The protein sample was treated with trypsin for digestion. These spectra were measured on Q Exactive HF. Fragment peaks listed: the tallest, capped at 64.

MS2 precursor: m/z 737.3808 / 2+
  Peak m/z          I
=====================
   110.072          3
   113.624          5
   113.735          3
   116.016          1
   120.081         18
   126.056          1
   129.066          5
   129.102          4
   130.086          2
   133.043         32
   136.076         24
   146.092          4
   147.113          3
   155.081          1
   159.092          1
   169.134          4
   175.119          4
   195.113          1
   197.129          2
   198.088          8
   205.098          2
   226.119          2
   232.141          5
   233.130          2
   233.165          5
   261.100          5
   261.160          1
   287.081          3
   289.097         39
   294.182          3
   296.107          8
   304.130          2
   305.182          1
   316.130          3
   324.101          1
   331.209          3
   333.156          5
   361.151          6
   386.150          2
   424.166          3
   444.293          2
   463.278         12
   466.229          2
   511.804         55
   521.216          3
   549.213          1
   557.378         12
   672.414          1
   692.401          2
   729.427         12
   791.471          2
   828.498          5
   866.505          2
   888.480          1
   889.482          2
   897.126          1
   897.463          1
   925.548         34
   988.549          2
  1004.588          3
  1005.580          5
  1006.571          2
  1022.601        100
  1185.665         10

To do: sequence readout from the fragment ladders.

With m/z 737.3808 and charge 2+, the precursor has a neutral mass of 1472.747 Da.

y series read C-terminus first; origin at water plus a proton (19.018):
y1 175.119: +156.101 = R
y2 232.141: +57.022 = G
y3 331.209: +99.068 = V
y4 444.293: +113.084 = L/I
y5 557.378: +113.085 = L/I
y7 729.427: +172.049 = a gap consistent with D + G
y8 828.498: +99.071 = V
y9 925.548: +97.050 = P
y10 1022.601: +97.053 = P
y11 1185.665: +163.064 = Y
What is left from the last y ion to MH+: 288.09 = a gap consistent with C(+57.02) + Q

Starting from a proton (1.007), the b series reads from the N-terminus:
b 129.066: +128.059 = a gap consistent with Q, or A + G
b 289.097: +160.031 = C(+57.02)
b 549.213: +260.116 = a gap consistent with L/I + M(+15.99), or P + Y

Putting the steps together: {128.059}C[Carbamidomethyl]YPPV{172.049}LLVGR. This is not a full sequence. L is written for L/I.

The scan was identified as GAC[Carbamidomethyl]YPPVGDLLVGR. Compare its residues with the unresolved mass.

The gap of 128.059 is GA, calculated 128.059.
The gap of 172.049 is GD, calculated 172.048.
Whole peptide: calculated 1472.745 Da, measured 1472.747.

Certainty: high, 99%
Annotation: y1 = 175.12 | y2 = 232.14 | y3 = 331.21 | y4 = 444.29 | y5 = 557.38 | y7 = 729.43 | y8 = 828.50 | y9 = 925.55 | y9^2 = 463.28 | y10 = 1022.60 | y10^2 = 511.80 | y11 = 1185.67 | b2 = 129.07 | b3 = 289.10 | b5 = 549.21 | y10-H2O = 1004.59 | y10-NH3 = 1005.58 | a3 = 261.10 | a5 = 521.22 | internal PV-CO = 169.13 | internal PP = 195.11 | internal PV = 197.13 | internal PPV = 294.18 | internal C[Carbamidomethyl]Y-CO = 296.11 | internal C[Carbamidomethyl]Y = 324.10 | internal PPVGD = 466.23 | imm. C(cam) = 133.04 | imm. Y = 136.08